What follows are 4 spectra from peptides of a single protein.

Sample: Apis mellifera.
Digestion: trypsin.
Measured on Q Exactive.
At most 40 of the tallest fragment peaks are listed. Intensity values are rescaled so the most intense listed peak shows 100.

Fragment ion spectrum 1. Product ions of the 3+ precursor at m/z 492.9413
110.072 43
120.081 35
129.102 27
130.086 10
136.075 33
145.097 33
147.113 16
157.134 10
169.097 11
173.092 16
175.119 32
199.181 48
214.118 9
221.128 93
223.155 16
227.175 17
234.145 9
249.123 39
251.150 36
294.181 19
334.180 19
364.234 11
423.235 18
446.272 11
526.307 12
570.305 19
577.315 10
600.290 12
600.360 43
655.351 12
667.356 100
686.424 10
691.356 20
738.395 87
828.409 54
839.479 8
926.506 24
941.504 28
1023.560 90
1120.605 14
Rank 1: TALLHLHNMALSR
Assignment confidence: 98%
Marked peaks:
110.072 43 H immonium
120.081 35 n/a
129.102 27 n/a
130.086 10 n/a
136.075 33 n/a
145.097 33 a(2)
147.113 16 n/a
157.134 10 n/a
169.097 11 n/a
173.092 16 b(2)
175.119 32 y(1)
199.181 48 n/a
214.118 9 n/a
221.128 93 n/a
223.155 16 n/a
227.175 17 n/a
234.145 9 n/a
249.123 39 n/a
251.150 36 n/a
294.181 19 n/a
334.180 19 n/a
364.234 11 internal LLH
423.235 18 n/a
446.272 11 y(4)
526.307 12 n/a
570.305 19 n/a
577.315 10 y(5)
600.290 12 n/a
600.360 43 n/a
655.351 12 n/a
667.356 100 n/a
686.424 10 n/a
691.356 20 y(6)
738.395 87 n/a
828.409 54 y(7)
839.479 8 n/a
926.506 24 n/a
941.504 28 y(8)
1023.560 90 n/a
1120.605 14 n/a

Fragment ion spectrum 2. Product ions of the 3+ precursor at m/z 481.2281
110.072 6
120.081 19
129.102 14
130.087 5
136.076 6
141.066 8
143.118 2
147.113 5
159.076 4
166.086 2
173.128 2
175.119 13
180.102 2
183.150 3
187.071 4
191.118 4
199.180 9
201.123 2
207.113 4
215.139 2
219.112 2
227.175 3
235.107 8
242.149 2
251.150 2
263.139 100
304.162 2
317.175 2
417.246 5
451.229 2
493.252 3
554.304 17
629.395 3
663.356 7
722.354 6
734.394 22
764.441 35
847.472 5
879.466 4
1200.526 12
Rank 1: ADDFNDPIHLER
Assignment confidence: 99%
Marked peaks:
110.072 6 H immonium
120.081 19 F immonium
129.102 14 n/a
130.087 5 n/a
136.076 6 n/a
141.066 8 n/a
143.118 2 n/a
147.113 5 n/a
159.076 4 a(2)
166.086 2 n/a
173.128 2 n/a
175.119 13 y(1)
180.102 2 n/a
183.150 3 n/a
187.071 4 b(2)
191.118 4 n/a
199.180 9 n/a
201.123 2 n/a
207.113 4 n/a
215.139 2 n/a
219.112 2 n/a
227.175 3 n/a
235.107 8 n/a
242.149 2 n/a
251.150 2 n/a
263.139 100 n/a
304.162 2 y(2)
317.175 2 n/a
417.246 5 y(3)
451.229 2 n/a
493.252 3 n/a
554.304 17 y(4)
629.395 3 n/a
663.356 7 n/a
722.354 6 n/a
734.394 22 n/a
764.441 35 y(6)
847.472 5 n/a
879.466 4 y(7)
1200.526 12 n/a

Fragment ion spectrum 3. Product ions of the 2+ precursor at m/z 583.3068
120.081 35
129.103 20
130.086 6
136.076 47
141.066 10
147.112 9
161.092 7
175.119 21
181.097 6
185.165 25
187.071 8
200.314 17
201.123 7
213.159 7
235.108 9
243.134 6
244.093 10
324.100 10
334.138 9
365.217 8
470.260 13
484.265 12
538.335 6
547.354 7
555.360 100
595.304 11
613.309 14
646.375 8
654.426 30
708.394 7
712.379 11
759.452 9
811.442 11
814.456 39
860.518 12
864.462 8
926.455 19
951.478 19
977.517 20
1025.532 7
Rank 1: TSYC[+57.0215]VPILGR
Assignment confidence: 99%
Marked peaks:
120.081 35 n/a
129.103 20 n/a
130.086 6 n/a
136.076 47 Y immonium
141.066 10 n/a
147.112 9 n/a
161.092 7 a(2)
175.119 21 y(1)
181.097 6 n/a
185.165 25 n/a
187.071 8 n/a
200.314 17 n/a
201.123 7 n/a
213.159 7 n/a
235.108 9 n/a
243.134 6 n/a
244.093 10 n/a
324.100 10 internal YC[+57.0215]
334.138 9 b(3)-H2O
365.217 8 n/a
470.260 13 n/a
484.265 12 n/a
538.335 6 y(5)-NH3
547.354 7 n/a
555.360 100 y(5)
595.304 11 n/a
613.309 14 n/a
646.375 8 n/a
654.426 30 y(6)
708.394 7 n/a
712.379 11 n/a
759.452 9 n/a
811.442 11 n/a
814.456 39 y(7)
860.518 12 n/a
864.462 8 n/a
926.455 19 n/a
951.478 19 n/a
977.517 20 y(8)
1025.532 7 n/a

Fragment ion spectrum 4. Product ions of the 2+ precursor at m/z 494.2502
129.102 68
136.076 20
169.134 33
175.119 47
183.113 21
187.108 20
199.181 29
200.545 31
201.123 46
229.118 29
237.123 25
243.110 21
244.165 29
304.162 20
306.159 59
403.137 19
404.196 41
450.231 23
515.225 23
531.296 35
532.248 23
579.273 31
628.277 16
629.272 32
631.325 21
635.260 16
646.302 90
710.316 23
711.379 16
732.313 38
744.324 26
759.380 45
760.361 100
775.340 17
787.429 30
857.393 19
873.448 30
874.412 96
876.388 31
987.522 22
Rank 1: IDINQC[+57.0215]PK
Assignment confidence: 99%
Marked peaks:
129.102 68 y(1)-H2O
136.076 20 n/a
169.134 33 n/a
175.119 47 n/a
183.113 21 n/a
187.108 20 n/a
199.181 29 n/a
200.545 31 n/a
201.123 46 a(2)
229.118 29 b(2)
237.123 25 n/a
243.110 21 n/a
244.165 29 y(2)
304.162 20 n/a
306.159 59 n/a
403.137 19 internal NQC[+57.0215]
404.196 41 y(3)
450.231 23 n/a
515.225 23 y(4)-NH3
531.296 35 n/a
532.248 23 y(4)
579.273 31 n/a
628.277 16 n/a
629.272 32 y(5)-NH3
631.325 21 n/a
635.260 16 n/a
646.302 90 y(5)
710.316 23 n/a
711.379 16 n/a
732.313 38 n/a
744.324 26 b(6)
759.380 45 y(6)
760.361 100 n/a
775.340 17 n/a
787.429 30 n/a
857.393 19 y(7)-NH3
873.448 30 n/a
874.412 96 y(7)
876.388 31 n/a
987.522 22 n/a

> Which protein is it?
Uncharacterized protein LOC552428 (LOC552428, A0A7M7TFW2).

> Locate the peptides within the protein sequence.
TALLHLHNMALSR (82-94), ADDFNDPIHLER (171-182), IDINQCPK (318-325), TSYCVPILGR (715-724).

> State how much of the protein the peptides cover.
In residues: 43 of 803, or 5%.